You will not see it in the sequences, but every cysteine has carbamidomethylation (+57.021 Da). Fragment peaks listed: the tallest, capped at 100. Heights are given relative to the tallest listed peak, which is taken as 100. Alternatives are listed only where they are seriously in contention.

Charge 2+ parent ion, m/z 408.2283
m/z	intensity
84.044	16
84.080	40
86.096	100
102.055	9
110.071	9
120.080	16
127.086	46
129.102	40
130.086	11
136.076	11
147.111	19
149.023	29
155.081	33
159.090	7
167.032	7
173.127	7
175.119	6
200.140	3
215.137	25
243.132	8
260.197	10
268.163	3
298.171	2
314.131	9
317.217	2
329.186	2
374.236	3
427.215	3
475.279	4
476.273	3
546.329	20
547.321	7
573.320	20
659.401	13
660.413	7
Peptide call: LEPSELK (0.75) or ELSPELK (0.20)
The fragments do not clearly separate these candidates.
Peak annotations, taking the likeliest candidate:
imm. L/I	86.096
imm. K-NH3	84.080
y1-H2O	129.102
a2	215.137
y5	573.320
y1	147.111
imm. E-H2O	84.044
y1-NH3	130.086
y2	260.197
imm. E	102.055
internal-EPS	314.131
b2	243.132
b4	427.215
y4	476.273

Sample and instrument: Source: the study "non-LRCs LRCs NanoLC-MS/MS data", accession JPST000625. The biological source of the sample is Mus musculus. Conditions of this sample: material: neural progenitor cells (CD133+CD24–), lateral ganglionic eminence; genotype: Tet-on H2B-GFP transgenic; treatment: doxycycline pulse at E9.5; time: embryonic day 17.5. Digestion was done with trypsin. Instrument = Q Exactive.